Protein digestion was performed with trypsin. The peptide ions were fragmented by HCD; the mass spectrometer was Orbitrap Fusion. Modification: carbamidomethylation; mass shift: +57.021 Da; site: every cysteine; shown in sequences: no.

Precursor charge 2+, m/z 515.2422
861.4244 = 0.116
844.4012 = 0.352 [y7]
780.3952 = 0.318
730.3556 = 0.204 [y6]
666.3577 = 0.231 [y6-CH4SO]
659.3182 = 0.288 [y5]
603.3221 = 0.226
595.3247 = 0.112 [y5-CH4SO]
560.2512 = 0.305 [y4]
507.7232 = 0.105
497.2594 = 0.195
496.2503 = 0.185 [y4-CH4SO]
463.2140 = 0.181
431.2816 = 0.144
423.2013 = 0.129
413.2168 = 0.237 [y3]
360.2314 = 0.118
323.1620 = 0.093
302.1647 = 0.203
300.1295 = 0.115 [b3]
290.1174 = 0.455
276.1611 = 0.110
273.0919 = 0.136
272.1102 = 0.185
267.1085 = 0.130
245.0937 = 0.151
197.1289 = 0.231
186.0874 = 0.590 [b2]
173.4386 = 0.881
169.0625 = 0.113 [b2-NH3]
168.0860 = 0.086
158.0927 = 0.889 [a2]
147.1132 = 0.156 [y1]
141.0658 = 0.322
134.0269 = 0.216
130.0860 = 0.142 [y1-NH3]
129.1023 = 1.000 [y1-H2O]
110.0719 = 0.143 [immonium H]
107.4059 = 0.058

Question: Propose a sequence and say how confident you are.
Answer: NANAVM(ox)HEK (0.99)

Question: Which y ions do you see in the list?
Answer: y1, y3, y4, y5, y6 and y7.

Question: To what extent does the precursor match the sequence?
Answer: Calc. m/z 515.2427, error -1.0 ppm.

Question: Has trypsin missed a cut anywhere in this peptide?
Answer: None were missed.